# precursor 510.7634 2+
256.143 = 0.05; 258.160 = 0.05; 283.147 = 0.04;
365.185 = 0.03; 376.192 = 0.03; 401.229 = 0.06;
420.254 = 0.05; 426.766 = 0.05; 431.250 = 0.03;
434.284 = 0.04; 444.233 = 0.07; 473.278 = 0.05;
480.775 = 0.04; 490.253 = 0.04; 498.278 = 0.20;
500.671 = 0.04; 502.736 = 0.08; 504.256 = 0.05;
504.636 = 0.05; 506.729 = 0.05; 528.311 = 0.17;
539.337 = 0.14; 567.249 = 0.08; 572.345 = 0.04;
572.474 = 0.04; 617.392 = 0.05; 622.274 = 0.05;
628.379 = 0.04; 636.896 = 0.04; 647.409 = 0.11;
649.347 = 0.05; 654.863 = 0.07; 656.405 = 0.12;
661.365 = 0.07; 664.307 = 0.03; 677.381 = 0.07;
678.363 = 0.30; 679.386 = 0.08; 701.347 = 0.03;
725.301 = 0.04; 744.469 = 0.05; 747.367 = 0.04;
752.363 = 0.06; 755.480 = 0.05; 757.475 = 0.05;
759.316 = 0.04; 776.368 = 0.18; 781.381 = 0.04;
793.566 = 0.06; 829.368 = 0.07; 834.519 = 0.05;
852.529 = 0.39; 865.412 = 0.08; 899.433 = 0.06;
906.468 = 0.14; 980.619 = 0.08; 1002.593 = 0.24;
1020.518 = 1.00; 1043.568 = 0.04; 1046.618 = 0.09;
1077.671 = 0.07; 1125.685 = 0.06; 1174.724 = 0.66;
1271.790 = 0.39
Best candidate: NLDYPSRR - strong
PTMs: none; Formula: C43H69N15O14; Calculated monoisotopic mass: 1019.5148 Da; Intensity explained: 30%; Source protein: Periplakin (PPL, O60437); Protein positions: 245-252; Organism: Homo sapiens; Observed mass: 1019.512 Da; Order not fixed by the main ion series: L2-D3, P5-R8
Marked peaks: 258.160 = y4(2+), 401.229 = y3-17, 498.278 = y4-17, 678.363 = y5, 776.368 = y6-17, 829.368 = b7-17, 906.468 = y7, 1020.518 = parent

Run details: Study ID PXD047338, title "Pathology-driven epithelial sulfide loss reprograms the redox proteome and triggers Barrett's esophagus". The sample comes from Homo sapiens. Sample details: material: esophageal biopsy. Digested with trypsin. Measured on timsTOF Pro 2.